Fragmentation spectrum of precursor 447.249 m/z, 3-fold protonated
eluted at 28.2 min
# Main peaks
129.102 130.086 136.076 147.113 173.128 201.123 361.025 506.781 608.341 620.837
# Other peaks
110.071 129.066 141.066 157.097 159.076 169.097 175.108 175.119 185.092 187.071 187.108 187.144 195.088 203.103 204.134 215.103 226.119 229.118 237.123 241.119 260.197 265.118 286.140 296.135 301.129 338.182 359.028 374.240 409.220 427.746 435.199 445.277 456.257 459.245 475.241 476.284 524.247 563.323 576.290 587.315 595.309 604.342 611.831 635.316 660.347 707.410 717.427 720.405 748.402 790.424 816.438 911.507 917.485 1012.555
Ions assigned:
110.071	H immonium
129.102	y1-H2O
130.086	y1-NH3
147.113	y1
187.108	a2
215.103	b2
296.135	internal TGH
409.220	internal LTGH
427.746	y7 2+
456.257	y8 2+
476.284	y4
506.781	y9 2+
563.323	y10 2+
587.315	y5-NH3
604.342	y5
611.831	y11-H2O 2+
620.837	y11 2+
717.427	y6
911.507	y8
1012.555	y9
Peptide call: VDLTGHLQSNKK
Match probability: 0.99
Other candidates: none close
Modifications: none
Molecular formula: C57H98N18O19
Calculated mass: 1338.7256 Da
Matched intensity: 42%
Bond coverage: 9 of 11
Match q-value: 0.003
Source protein: Small ribosomal subunit protein uS15 (rpsO, A0AA86AMM0)
Residues: 37-48
Peptide ends: one end was not made by the enzyme
Order taken from the database: S9-K11

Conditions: Organisms in this study: Sulfurospirillum multivorans and Sulfurospirillum cavolei NBRC 109482. Sample conditions: material: cells; extract: crude extract, short SDS gel cleanup. enzyme=trypsin. Fragmentation by HCD; spectra measured on Orbitrap Fusion.